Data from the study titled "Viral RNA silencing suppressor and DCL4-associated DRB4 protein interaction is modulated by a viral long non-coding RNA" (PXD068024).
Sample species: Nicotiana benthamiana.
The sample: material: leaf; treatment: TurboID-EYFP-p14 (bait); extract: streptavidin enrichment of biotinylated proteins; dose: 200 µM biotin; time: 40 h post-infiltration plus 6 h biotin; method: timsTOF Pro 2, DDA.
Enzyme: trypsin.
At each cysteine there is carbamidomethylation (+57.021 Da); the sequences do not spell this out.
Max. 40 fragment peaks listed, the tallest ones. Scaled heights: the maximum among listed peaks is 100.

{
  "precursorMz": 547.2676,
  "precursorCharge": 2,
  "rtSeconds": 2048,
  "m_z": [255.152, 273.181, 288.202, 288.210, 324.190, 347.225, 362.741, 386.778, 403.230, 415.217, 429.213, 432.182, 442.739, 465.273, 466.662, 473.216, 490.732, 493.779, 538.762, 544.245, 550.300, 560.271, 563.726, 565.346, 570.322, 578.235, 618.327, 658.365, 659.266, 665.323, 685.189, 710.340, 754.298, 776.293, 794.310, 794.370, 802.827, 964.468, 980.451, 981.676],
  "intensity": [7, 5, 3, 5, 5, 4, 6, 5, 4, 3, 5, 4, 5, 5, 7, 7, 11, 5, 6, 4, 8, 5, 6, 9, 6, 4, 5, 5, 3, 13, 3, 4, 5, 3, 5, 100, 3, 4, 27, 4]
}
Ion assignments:
288.202 → y_2
403.230 → y_3
550.300 → y_4
665.323 → y_5
794.370 → y_6
980.451 → y_7
490.732 → y_7++
429.213 → b_3
544.245 → b_4
538.762 → parent-NH3++
Best candidate: LWEDFDLR
Confidence: very strong, 99%
Molecular formula: C51H72N12O15 | Calculated mass: 1092.5240 Da | Matched intensity: 55% | Backbone bonds with an ion: 6 of 7 | Protein: Conserved oligomeric Golgi complex subunit 7 (LOC104234991, A0A1U7XBE1) | Protein positions: 234-241 | Neutral mass: 1092.521 Da | Residues the ladder does not order: L7-R8